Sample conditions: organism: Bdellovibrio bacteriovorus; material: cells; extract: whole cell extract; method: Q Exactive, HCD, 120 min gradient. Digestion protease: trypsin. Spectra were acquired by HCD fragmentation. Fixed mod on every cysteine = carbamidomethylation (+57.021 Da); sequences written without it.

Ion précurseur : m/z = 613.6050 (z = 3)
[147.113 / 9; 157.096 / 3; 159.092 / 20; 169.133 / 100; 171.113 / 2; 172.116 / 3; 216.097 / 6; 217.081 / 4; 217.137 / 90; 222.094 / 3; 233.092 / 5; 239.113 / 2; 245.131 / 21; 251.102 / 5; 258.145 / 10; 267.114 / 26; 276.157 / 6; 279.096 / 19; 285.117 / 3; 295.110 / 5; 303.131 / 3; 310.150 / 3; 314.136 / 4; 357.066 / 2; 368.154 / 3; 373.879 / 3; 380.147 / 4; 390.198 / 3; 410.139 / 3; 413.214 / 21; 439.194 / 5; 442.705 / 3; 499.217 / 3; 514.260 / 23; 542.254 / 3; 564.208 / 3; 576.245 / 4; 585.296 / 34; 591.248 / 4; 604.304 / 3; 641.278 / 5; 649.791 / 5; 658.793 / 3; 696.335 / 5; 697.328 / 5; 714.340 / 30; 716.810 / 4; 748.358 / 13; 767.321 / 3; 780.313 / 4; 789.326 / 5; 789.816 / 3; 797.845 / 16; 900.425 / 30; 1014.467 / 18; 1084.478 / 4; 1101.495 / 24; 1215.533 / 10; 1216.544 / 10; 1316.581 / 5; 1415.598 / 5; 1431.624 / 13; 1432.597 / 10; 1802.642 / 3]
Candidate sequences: {"IMYDTNSNWEATHEK": "99%"}
Modified residues: none
Calculated monoisotopic mass: 1837.7941 Da
Error: -0.5 ppm
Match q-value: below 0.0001
Source protein: Ion channel protein Tsx (B9G79_03140, A0A1Z3N585)
Location: 133-147
Protein's organism: Bdellovibrio bacteriovorus
Precursor neutral mass: 1837.793 Da
Peak identities: 147.11 = y1 | 159.09 = imm W | 216.10 = internal TN | 217.08 = internal DT | 217.14 = a2 | 239.11 = internal TH | 245.13 = b2 | 251.10 = internal YD-CO | 258.15 = y2-H2O | 267.11 = internal MY-CO | 276.16 = y2 | 279.10 = internal YD | 285.12 = internal TNS-H2O | 295.11 = internal MY | 303.13 = internal TNS | 310.15 = internal ATH | 368.15 = internal THE | 380.15 = internal YDT | 410.14 = internal MYD | 413.21 = y3 | 439.19 = internal EATH | 499.22 = y8-NH3 2+ | 514.26 = y4 | 542.25 = y9-H2O 2+ | 585.30 = y5 | 649.79 = y11-H2O 2+ | 658.79 = y11 2+ | 696.34 = y6-H2O | 714.34 = y6 | 789.33 = y13-NH3 2+ | 797.85 = y13 2+ | 900.43 = y7 | 1014.47 = y8 | 1084.48 = y9-NH3 | 1101.50 = y9 | 1215.53 = y10 | 1216.54 = y10 13C | 1316.58 = y11 | 1431.62 = y12